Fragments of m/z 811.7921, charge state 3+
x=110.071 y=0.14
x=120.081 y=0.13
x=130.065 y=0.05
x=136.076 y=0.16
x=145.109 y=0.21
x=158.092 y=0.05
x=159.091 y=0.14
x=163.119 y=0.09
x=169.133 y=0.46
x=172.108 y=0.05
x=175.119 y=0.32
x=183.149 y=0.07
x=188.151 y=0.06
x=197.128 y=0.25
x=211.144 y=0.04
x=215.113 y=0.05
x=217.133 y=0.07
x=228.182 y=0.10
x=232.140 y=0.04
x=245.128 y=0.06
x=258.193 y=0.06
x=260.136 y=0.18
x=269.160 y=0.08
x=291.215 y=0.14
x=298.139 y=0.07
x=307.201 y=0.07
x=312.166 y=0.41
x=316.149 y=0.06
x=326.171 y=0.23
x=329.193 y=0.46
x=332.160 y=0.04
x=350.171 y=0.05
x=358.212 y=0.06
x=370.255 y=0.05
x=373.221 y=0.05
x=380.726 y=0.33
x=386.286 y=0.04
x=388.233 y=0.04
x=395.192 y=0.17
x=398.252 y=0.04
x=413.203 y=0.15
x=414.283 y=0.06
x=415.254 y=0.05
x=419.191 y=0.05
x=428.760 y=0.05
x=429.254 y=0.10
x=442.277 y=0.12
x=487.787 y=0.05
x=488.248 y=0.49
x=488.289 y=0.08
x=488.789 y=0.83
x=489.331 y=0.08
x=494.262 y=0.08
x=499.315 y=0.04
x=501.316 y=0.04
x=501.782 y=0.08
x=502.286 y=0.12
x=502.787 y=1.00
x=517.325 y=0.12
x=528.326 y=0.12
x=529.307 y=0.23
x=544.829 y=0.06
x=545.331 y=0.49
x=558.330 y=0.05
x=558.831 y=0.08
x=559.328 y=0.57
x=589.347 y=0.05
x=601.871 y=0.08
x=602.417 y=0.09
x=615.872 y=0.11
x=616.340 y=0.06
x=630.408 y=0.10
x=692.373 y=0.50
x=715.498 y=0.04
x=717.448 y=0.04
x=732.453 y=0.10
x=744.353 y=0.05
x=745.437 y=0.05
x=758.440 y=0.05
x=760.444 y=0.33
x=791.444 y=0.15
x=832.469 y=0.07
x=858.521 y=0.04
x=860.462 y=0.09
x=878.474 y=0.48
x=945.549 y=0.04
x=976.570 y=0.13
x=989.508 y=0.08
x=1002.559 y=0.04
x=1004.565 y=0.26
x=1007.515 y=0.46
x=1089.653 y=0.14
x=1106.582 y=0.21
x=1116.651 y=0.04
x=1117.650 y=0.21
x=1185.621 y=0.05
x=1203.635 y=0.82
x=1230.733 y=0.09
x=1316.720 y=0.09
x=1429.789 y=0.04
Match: [iTRAQ4plex]-DLDK[iTRAQ4plex]PFLLPVESVYSIPGR, probability 99%
PTMs: an iTRAQ 4-plex tag on the N-terminus and an iTRAQ 4-plex tag on K4
Chemical formula: C108[13C]6H181N25[15N]2O31
Calculated monoisotopic mass: 2432.3559 Da
Share of listed intensity explained: 72%
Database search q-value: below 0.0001
Source protein: Elongation factor Tu, mitochondrial (Tufm, Q8BFR5)
Position in protein: 253-271
Species: Mus musculus
Measured neutral mass: 2432.354 Da
Explained peaks:
ion	m/z
immonium F	120.081
immonium Y	136.076
tag ion	145.109
y1-NH3	158.092
internal PV-CO	169.133
y1	175.119
internal LP-CO	183.149
internal PV	197.128
internal LP	211.144
y2-NH3	215.113
internal PF-CO	217.133
y2	232.140
internal PF	245.128
b1	260.136
internal VES-H2O	298.139
y3-NH3	312.166
internal VES	316.149
internal PVE	326.171
y3	329.193
internal SVY-H2O	332.160
internal SVY	350.171
internal PFL	358.212
internal K[iTRAQ4plex]P	370.255
b2	373.221
b4++	380.726
internal DK[iTRAQ4plex]	388.233
internal PVES	413.203
b5++	429.254
y4	442.277
b3	488.248
internal LDK[iTRAQ4plex]	501.316
b6++	502.787
internal K[iTRAQ4plex]PF	517.325
y5	529.307
b7++	559.328
b8++	615.872
internal K[iTRAQ4plex]PFL	630.408
y6	692.373
a4	732.453
b4	760.444
y7	791.444
y8-H2O	860.462
y8	878.474
a6	976.570
y9-H2O	989.508
b6	1004.565
y9	1007.515
a7	1089.653
y10	1106.582
b7	1117.650
y11-H2O	1185.621
y11	1203.635
b8	1230.733
y12	1316.720

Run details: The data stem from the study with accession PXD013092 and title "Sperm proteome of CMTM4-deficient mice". Species: Mus musculus. The sample: material: sperm; itraq mix: Cmtm4 knockout and wild type. Peptides were generated by digestion with trypsin. Acquired on Q Exactive.